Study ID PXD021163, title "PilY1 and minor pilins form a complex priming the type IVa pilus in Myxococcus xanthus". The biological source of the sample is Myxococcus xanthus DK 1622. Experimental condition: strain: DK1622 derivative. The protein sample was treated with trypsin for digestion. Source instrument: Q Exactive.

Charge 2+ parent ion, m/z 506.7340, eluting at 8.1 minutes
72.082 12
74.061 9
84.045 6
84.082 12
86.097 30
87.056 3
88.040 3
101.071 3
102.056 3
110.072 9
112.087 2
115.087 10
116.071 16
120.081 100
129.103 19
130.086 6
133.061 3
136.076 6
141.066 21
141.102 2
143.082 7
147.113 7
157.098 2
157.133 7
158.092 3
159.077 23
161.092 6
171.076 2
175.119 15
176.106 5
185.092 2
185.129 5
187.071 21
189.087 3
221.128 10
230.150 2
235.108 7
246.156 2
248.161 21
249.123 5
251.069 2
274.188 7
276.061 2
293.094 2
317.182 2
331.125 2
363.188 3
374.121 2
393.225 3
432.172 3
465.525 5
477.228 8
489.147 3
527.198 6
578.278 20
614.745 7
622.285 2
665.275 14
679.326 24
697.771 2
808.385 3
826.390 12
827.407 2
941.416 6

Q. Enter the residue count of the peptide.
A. 9 residues in total.

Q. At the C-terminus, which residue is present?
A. Lysine, written K.

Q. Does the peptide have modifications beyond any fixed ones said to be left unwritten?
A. No reportable modification.

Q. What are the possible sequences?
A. ADFTTNDTK - confident

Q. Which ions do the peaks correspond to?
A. 147.113 y1 +K; 248.161 y2 +T; 363.188 y3 +D; 477.228 y4 +N; 578.278 y5 +T; 679.326 y6 +T; 826.390 y7 +F; 941.416 y8 +D; 187.071 b2 +AD; 129.103 y1-H2O; 130.086 y1-NH3; 230.150 y2-H2O; 808.385 y7-H2O; 159.077 a2; 221.128 internal-FT-CO; 249.123 internal-FT; 331.125 internal-TND; 432.172 internal-TTND; 74.061 Imm-T; 84.082 Imm-K-NH3; 87.056 Imm-N; 88.040 Imm-D; 120.081 Imm-F

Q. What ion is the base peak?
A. The peak at m/z 120.081 is the ion Imm-F, which here means the immonium ion of phenylalanine.

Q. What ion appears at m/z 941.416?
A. The peak at m/z 941.416 comes from y8, that is, the last 8 residues (DFTTNDTK), charge 1+.

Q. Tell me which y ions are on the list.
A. y1, y2, y3, y4, y5, y6, y7 and y8.